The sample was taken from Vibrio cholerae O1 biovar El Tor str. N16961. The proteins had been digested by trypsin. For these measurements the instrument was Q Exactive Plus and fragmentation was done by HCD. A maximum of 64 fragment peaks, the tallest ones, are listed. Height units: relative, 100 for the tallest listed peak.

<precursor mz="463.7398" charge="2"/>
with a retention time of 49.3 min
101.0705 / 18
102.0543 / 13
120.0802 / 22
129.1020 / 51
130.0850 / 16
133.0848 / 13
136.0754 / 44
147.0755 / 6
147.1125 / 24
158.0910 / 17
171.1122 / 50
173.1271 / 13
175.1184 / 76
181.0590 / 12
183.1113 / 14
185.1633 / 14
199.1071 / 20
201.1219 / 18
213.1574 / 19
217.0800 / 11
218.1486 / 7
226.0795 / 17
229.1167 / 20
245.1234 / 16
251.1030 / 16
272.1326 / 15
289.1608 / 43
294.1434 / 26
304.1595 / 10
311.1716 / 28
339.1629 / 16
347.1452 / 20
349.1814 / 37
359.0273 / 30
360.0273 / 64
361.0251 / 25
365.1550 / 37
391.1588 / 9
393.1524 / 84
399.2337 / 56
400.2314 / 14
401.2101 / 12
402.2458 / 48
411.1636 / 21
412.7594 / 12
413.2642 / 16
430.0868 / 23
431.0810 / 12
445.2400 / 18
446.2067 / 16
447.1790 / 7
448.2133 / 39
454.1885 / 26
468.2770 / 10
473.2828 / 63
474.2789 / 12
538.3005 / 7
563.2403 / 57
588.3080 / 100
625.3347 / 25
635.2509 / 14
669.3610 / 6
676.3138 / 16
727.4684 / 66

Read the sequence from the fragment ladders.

For precursor m/z 463.7398 and charge 2+: neutral mass 925.465 Da.

The y series is read from the C-terminus and starts from water plus a proton (19.018):
y1 175.1184: +156.1006 = R
y2 289.1608: +114.0424 = N
y3 402.2458: +113.0850 = L/I
y4 473.2828: +71.0370 = A
y5 588.3080: +115.0252 = D
Between the last y ion and the whole peptide (MH+): 338.16 = a gap of unknown composition

b fragments, read from the N-terminus, starting with one proton (1.007):
b 226.0795: +225.0722 = a gap of unknown composition
b 339.1629: +113.0834 = L/I
b 454.1885: +115.0256 = D

Reading, N- to C-terminus: [gap 225.0722]LDALNR (unresolved stretches are given as masses). L = Leu or Ile.

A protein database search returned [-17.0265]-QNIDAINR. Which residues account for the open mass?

[-17.0265]-QN weighs 225.075, for the gap of 225.0722.
The peptide's calculated mass is 925.462 Da.

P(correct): 0.99
Fragment ions:
175.1184  y1
289.1608  y2
402.2458  y3
473.2828  y4
588.3080  y5
226.0795  b2
339.1629  b3
454.1885  b4
158.0910  y1-NH3
272.1326  y2-NH3
311.1716  a3
101.0705  immonium Q